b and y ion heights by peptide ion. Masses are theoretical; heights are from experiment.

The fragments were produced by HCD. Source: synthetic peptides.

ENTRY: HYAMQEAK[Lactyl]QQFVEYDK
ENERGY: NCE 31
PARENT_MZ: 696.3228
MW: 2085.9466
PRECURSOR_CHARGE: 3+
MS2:
831.345,"1000" <b7>
327.161,"971" <y5^2>
147.113,"963" <y1>
858.401,"813" <y13^2>
301.130,"657" <b2>
554.246,"634" <y4>
1056.500,"541" <y8>
425.203,"516" <y3>
262.140,"482" <y2>
372.167,"410" <b3>
760.308,"409" <b6>
928.441,"403" <y7>
800.383,"344" <y6>
316.136,"316" <b5^2>
503.207,"288" <b4>
631.266,"224" <b5>
1031.462,"220" <b8>
913.414,"190" <b14^2>
664.330,"103" <y10^2>
252.107,"67" <b4^2>
717.827,"66" <b11^2>
1456.695,"62" <y11>
1256.616,"53" <y9>
1287.579,"46" <b10>
380.658,"42" <b6^2>
1327.653,"30" <y10>

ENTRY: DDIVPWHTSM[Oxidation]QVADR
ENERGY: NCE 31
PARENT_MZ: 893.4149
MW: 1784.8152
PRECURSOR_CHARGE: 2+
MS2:
344.145,"1000" <b3>
672.312,"854" <y11^2>
175.119,"638" <y1>
530.746,"516" <y9^2>
231.061,"432" <b2>
1343.616,"417" <y11>
923.425,"312" <y8>
1060.484,"246" <y9>
721.846,"206" <y12^2>
822.377,"146" <y7>
443.214,"116" <b4>
1246.563,"85" <y10>
540.266,"74" <b5>
290.146,"72" <y2>
361.183,"70" <y3>
588.310,"64" <y5>
623.785,"55" <y10^2>
663.793,"54" <b11^2>
1442.685,"39" <y12>
713.327,"37" <b12^2>
778.388,"36" <y13^2>
460.251,"33" <y4>
726.346,"28" <b6>
863.405,"23" <b7>
1051.484,"21" <b9>
432.206,"21" <b7^2>
964.452,"20" <b8>
1326.578,"15" <b11>
835.901,"11" <y14^2>
1611.711,"2" <b14>

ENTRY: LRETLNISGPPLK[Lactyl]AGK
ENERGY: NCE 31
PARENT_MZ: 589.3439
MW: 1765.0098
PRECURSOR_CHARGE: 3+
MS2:
589.830,"1000" <b11^2>
147.113,"704" <y1>
727.410,"602" <b6>
541.304,"455" <b10^2>
685.424,"296" <y6>
839.499,"292" <y8>
782.477,"289" <y7>
926.531,"251" <y9>
391.742,"238" <y7^2>
927.526,"183" <b8>
204.134,"171" <y2>
840.494,"168" <b7>
984.547,"149" <b9>
275.171,"141" <y3>
1081.600,"108" <b10>
343.216,"52" <y6^2>
500.283,"43" <b4>
475.287,"40" <y4>
781.949,"35" <b14^2>
364.208,"29" <b6^2>
1039.615,"27" <y10>
420.253,"26" <y8^2>
250.645,"22" <b4^2>
464.267,"21" <b8^2>
577.332,"14" <y11^2>
613.367,"14" <b5>
746.430,"11" <b13^2>

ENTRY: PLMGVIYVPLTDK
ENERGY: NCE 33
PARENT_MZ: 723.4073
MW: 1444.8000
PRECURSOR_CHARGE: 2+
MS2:
573.324,"1000" <y5>
211.144,"538" <b2>
948.540,"243" <y8>
835.456,"202" <y7>
1235.670,"192" <y11>
399.206,"183" <b4>
1104.630,"162" <y10>
363.187,"159" <y3>
498.274,"150" <b5>
672.393,"143" <y6>
342.185,"77" <b3>
147.113,"63" <y1>
262.140,"49" <y2>
774.422,"44" <b7>
611.359,"39" <b6>
1047.609,"39" <y9>
1348.755,"32" <y12>
476.271,"24" <y4>
873.490,"24" <b8>
618.339,"12" <y11^2>

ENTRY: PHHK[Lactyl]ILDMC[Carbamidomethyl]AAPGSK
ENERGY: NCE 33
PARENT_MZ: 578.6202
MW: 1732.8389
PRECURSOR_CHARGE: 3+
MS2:
388.219,"1000" <y4>
457.248,"411" <b7^2>
572.294,"320" <b4>
530.293,"240" <y6>
459.256,"237" <y5>
685.378,"205" <b5>
343.193,"205" <b5^2>
913.489,"189" <b7>
286.651,"140" <b4^2>
235.119,"126" <b2>
372.178,"104" <b3>
147.113,"76" <y1>
234.145,"73" <y2>
399.735,"66" <b6^2>
291.166,"65" <y3>
1044.530,"63" <b8>
798.462,"51" <b6>
522.768,"50" <b8^2>
194.613,"8" <y4^2>

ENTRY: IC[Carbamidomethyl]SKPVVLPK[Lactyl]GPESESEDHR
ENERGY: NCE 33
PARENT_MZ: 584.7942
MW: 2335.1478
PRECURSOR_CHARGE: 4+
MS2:
720.323,"1000" <y12^2>
312.178,"814" <y2>
1142.471,"637" <y10>
643.279,"285" <y5>
859.354,"219" <y7>
175.119,"206" <y1>
1085.449,"195" <y9>
671.797,"183" <y11^2>
571.739,"177" <y10^2>
480.551,"173" <y12^3>
543.228,"111" <y9^2>
772.322,"102" <y6>
556.247,"84" <y4>
427.205,"80" <y3>
776.866,"70" <y13^2>
322.143,"70" <y5^2>
430.181,"68" <y7^2>
988.397,"66" <y8>
1342.587,"62" <y11>
1439.640,"49" <y12>
518.246,"25" <y13^3>
156.593,"20" <y2^2>
924.460,"17" <y16^2>